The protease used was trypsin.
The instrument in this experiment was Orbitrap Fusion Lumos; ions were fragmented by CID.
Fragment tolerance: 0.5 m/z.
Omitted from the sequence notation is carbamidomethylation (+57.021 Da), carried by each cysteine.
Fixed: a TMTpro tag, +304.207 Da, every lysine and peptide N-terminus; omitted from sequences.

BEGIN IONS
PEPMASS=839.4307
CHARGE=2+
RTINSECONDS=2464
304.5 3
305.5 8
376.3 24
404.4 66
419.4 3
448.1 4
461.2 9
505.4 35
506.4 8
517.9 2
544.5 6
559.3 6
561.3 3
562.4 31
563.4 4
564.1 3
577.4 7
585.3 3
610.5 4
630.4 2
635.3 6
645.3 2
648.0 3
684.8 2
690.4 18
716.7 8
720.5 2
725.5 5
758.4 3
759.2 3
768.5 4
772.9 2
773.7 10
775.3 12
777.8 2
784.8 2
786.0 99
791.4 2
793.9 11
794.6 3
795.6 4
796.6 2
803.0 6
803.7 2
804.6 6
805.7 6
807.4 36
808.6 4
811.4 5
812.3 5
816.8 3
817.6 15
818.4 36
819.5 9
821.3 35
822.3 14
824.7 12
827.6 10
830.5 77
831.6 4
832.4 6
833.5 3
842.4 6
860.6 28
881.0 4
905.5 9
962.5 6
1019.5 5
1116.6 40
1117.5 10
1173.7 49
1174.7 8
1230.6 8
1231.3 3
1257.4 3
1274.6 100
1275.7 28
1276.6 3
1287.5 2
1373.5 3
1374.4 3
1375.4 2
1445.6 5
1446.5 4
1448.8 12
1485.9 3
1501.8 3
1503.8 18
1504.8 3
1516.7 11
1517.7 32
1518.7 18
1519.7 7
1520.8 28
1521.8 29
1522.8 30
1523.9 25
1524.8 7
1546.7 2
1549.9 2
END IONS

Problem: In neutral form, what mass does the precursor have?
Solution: Mass (neutral) 1676.847 Da, computed as (m/z − 1.00728) × 2.

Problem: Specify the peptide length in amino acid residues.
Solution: Length: 14 residues.

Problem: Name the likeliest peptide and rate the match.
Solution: VTGPGGSPCLGSER (99%)

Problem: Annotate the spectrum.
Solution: 1274.6 y(13), 830.5 parent-H2O^2, 404.4 b(1), 1173.7 y(12), 1116.6 y(11), 818.4 y(7), 505.4 b(2), 562.4 b(3), 860.6 b(7), 1275.7 y(13) iso1, 376.3 a(1), 1503.8 b(13), 773.7 b(6), 1117.5 y(11) iso1, 819.5 y(7) iso1, 905.5 y(8), 716.7 b(5), 1230.6 b(10), 1174.7 y(12) iso1, 506.4 b(2) iso1, 962.5 y(9), 1019.5 y(10), 563.4 b(3) iso1, 1504.8 b(13) iso1, 1485.9 b(13)-H2O, 561.3 y(5)

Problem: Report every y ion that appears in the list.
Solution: y5, y7, y8, y9, y10, y11, y12 and y13.

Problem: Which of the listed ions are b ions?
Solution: b1, b2, b3, b5, b6, b7, b10 and b13.